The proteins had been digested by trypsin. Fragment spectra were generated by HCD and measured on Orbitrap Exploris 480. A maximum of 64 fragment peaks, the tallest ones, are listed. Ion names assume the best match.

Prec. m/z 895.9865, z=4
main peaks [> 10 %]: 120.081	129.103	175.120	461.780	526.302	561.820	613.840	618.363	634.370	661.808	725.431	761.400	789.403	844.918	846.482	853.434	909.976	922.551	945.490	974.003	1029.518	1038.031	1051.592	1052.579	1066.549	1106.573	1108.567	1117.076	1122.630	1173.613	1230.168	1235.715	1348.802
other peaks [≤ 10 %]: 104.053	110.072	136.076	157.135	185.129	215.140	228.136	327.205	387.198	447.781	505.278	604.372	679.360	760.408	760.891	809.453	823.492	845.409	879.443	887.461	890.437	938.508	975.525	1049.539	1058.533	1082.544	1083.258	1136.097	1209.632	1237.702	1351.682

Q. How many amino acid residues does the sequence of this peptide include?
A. Number of residues: 34.

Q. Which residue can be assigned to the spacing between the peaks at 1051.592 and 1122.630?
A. Observed 71.038, residue mass 71.037, matched to alanine (A).

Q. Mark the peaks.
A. 104.05 -> imm M, 120.08 -> imm F, 136.08 -> imm Y, 157.14 -> a(2), 175.12 -> y(1), 185.13 -> b(2), 215.14 -> internal LT, 461.78 -> b(9)++, 526.30 -> b(10)++, 561.82 -> b(11)++, 613.84 -> y(11)++, 618.36 -> b(12)++, 679.36 -> y(12)++, 725.43 -> b(14)++, 760.89 -> y(13)++, 789.40 -> y(14)++, 809.45 -> b(16)-NH3++, 844.92 -> y(15)-NH3++, 846.48 -> b(17)++, 853.43 -> y(15)++, 909.98 -> y(16)++, 922.55 -> b(9), 945.49 -> y(17)++, 974.00 -> y(18)++, 1029.52 -> y(19)-NH3++, 1038.03 -> y(19)++, 1051.59 -> b(10), 1066.55 -> y(20)++, 1108.57 -> y(21)-NH3++, 1117.08 -> y(21)++, 1122.63 -> b(11), 1173.61 -> y(22)++, 1235.72 -> b(12), 1348.80 -> b(13)

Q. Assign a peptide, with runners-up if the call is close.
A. IANRPLTGVEALITGQGALQGYMPPFVGTPAERR - confident, 99%

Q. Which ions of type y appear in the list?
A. y1, y11, y12, y13, y14, y15, y16, y17, y18, y19, y20, y21 and y22.

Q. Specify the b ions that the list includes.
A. b2, b9, b10, b11, b12, b13, b14 and b17.